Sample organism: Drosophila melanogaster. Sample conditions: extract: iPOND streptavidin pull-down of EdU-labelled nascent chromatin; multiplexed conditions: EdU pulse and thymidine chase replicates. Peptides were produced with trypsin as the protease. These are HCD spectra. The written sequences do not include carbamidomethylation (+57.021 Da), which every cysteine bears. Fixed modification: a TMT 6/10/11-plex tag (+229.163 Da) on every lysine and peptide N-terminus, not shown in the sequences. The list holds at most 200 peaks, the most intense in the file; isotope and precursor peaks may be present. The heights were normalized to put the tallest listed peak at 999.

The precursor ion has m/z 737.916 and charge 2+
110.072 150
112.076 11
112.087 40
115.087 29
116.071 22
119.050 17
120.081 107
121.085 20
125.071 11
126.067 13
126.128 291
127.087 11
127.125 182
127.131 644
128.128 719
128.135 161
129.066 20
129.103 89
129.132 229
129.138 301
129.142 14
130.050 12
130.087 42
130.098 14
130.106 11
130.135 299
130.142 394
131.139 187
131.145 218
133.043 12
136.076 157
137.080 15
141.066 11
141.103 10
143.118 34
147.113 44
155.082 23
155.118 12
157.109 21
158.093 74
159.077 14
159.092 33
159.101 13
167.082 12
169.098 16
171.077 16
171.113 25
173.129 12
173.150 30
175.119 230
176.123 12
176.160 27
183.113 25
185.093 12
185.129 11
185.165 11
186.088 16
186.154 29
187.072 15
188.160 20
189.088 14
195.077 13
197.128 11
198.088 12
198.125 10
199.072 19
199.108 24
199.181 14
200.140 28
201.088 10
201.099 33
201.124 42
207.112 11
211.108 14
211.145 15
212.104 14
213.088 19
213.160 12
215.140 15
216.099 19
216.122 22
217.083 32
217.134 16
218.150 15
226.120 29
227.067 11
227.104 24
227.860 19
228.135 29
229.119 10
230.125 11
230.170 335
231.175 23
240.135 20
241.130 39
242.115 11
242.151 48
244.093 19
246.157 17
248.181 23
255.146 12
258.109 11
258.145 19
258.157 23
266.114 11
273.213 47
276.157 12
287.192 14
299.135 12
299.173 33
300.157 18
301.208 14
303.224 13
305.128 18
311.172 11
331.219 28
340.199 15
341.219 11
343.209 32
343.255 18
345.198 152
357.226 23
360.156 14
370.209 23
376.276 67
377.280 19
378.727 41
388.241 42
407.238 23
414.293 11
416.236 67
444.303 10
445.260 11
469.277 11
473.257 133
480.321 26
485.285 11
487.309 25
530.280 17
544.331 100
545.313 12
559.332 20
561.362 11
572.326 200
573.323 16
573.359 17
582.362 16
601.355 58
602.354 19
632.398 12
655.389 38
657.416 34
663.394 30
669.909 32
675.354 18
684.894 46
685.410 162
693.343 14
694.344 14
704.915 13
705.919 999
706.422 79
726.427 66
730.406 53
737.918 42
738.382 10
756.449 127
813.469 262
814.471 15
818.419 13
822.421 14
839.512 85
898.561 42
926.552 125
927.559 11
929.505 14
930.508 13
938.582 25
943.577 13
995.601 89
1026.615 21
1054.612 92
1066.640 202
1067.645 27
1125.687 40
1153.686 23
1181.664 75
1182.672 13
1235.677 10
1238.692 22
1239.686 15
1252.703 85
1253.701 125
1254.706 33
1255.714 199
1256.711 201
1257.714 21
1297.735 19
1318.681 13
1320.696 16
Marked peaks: y1+ = 175.119, b1+ = 345.198, b2+ = 416.236, b3+ = 473.257, b4+ = 572.326, b5+ = 685.410, b6+ = 756.449, b7+ = 813.469, b8+ = 926.552, b9+ = 1054.612, b10+ = 1153.686, y1-H2O+ = 157.109, y1-NH3+ = 158.093, y2-CH4SO+ = 258.157, y2-NH3+ = 305.128, y3-CH4SO+ = 357.226, y4-CH4SO+ = 485.285, y6-CH4SO+ = 655.389, y7-CH4SO+ = 726.427, y8-CH4SO+ = 839.512, y9-CH4SO+ = 938.582, y10-CH4SO+ = 995.601, y11-CH4SO+ = 1066.640, a2+ = 388.241, a3+ = 445.260, a4+ = 544.331, a5+ = 657.416, a8+ = 898.561, a9+ = 1026.615, a10+ = 1125.687, parent-CH4SO++ = 705.919, parent++ = 737.918, int. AGV = 228.135, int. IAG = 242.151, int. GLQ = 299.173, int. LQV = 341.219, int. AGLQ = 370.209, imm. R-NH3 = 112.087, intact tag = 230.170, tag reporter = 126.128, tag reporter = 127.125, tag reporter = 127.131, tag reporter = 128.128, tag reporter = 128.135, tag reporter = 129.132, tag reporter = 129.138, tag reporter = 129.142, tag reporter = 130.135, tag reporter = 130.142, tag reporter = 131.139, tag reporter = 131.145, y1+ 13C = 176.123, intact tag 13C = 231.175, parent-CH4SO++ 13C = 706.422, b7+ 13C = 814.471, b8+ 13C = 927.559, y11-CH4SO+ 13C = 1067.645
Top hit: DAGVIAGLQVM[+15.9949]R
Posterior probability: 0.99
Lower-ranked matches: n/a
PTMs: oxidation on M11
Calculated monoisotopic mass: 1473.8176 Da
Intensity explained: 68%
Cleavages seen: 11 of 11
Taxon: Drosophila melanogaster
Observed mass: 1473.817 Da
Order taken from the database: none